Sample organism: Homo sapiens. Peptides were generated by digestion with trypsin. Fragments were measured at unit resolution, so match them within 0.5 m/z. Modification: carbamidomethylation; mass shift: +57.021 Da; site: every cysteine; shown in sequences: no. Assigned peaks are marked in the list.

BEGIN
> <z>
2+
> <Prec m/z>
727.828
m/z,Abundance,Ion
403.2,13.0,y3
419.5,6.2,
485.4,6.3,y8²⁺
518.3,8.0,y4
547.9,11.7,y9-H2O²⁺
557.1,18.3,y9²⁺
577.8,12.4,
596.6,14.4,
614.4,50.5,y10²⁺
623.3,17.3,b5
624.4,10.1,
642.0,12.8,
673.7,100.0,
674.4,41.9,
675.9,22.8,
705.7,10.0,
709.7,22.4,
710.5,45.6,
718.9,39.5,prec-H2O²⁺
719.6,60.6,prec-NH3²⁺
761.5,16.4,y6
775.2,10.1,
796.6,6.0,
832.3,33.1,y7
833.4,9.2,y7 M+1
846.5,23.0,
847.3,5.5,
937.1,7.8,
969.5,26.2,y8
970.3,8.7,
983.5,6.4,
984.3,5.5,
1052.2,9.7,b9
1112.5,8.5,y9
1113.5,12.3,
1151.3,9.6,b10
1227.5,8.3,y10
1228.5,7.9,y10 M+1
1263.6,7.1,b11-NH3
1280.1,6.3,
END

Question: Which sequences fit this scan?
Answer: NIDE(me)HANEDVER (prob. 0.90)

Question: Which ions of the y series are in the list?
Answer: y3, y4, y6, y7, y8, y9 and y10.

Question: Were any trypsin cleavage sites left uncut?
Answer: None were missed.